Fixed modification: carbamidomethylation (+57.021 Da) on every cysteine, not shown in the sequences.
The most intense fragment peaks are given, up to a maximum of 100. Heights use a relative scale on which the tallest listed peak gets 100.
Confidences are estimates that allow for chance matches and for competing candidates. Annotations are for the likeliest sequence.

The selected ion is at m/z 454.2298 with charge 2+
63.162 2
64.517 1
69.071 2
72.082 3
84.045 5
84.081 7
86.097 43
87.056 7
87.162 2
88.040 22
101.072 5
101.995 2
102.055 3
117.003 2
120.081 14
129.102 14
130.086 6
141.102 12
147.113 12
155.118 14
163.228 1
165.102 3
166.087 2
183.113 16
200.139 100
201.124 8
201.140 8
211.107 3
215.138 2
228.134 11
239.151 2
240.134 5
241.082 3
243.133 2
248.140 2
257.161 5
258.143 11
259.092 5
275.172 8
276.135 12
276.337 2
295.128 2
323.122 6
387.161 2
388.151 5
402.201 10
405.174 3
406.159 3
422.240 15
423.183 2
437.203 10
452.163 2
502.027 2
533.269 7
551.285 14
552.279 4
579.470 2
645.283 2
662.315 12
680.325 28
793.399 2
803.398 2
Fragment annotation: y1 +K at 147.113, y2 +Q at 275.172, y3 +F at 422.240, y4 +E at 551.285, y5 +E at 680.325, b2 +NI at 228.134, y1-H2O at 129.102, y1-NH3 at 130.086, y2-H2O at 257.161, y2-NH3 at 258.143, y4-H2O at 533.269, y5-H2O at 662.315, b2-NH3 at 211.107, a1 at 87.056, a2 at 200.139, int. IE-CO at 215.138, int. EE-H2O at 241.082, int. IE at 243.133, int. FQ-CO at 248.140, int. EE at 259.092, int. FQ at 276.135, int. EEF-H2O at 388.151, int. EFQ at 405.174, int. EEF at 406.159, E-H2O immonium at 84.045, K-NH3 immonium at 84.081, L/I immonium at 86.097, Q immonium at 101.072, E immonium at 102.055, F immonium at 120.081, a2 M+1 at 201.140
Interpretation: NIEEFQK
Match confidence: secure, 99%
Formula: C40H62N10O14
Theoretical neutral mass: 906.4447 Da
Protein match: 1-pyrroline-5-carboxylate dehydrogenase (rocA, A0ABM5M4L2)
Neutral mass: 906.445 Da

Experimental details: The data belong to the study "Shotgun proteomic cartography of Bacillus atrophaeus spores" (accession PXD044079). The sample material stems from Bacillus atrophaeus ATCC 9372. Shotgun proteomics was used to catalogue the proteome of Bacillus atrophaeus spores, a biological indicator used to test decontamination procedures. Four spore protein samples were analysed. The sample: strain: ATCC 9372; material: spores; extract: SDS-PAGE single band, trypsin digest. The proteins had been digested by trypsin. Instrument of acquisition: Q Exactive HF.